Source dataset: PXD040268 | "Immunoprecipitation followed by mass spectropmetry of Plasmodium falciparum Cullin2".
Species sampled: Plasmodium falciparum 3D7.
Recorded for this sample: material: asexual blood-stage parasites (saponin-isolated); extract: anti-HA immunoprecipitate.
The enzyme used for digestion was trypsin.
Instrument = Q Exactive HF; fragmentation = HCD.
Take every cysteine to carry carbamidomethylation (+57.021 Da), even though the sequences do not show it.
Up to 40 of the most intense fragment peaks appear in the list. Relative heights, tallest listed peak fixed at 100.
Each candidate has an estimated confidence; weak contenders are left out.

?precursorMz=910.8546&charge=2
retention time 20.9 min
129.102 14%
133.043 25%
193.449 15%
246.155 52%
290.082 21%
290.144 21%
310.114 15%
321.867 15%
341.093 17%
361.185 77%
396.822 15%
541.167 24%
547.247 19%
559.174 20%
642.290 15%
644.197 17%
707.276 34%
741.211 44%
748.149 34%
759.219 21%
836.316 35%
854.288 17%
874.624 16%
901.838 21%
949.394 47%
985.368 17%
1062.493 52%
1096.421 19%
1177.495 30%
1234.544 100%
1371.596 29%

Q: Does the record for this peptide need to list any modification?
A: No reportable modification.

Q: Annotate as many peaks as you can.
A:
m/z 246.155: y(2) +RA
m/z 361.185: y(3) +D
m/z 547.247: y(5) +AD
m/z 707.276: y(6) +C
m/z 836.316: y(7) +E
m/z 949.394: y(8) +L
m/z 1062.493: y(9) +L
m/z 1177.495: y(10) +D
m/z 1234.544: y(11) +G
m/z 1371.596: y(12) +H
m/z 290.082: b(2) +EC
m/z 644.197: b(5) +CHG
m/z 759.219: b(6) +D
m/z 985.368: b(8) +LL
m/z 741.211: b(6)-H2O
m/z 854.288: b(7)-H2O
m/z 1096.421: b(9)-H2O
m/z 901.838: parent-H2O++
m/z 310.114: internal-HGD
m/z 133.043: imm C(cam)

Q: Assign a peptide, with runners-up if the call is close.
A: ECCHGDLLECADDRA, probability 0.99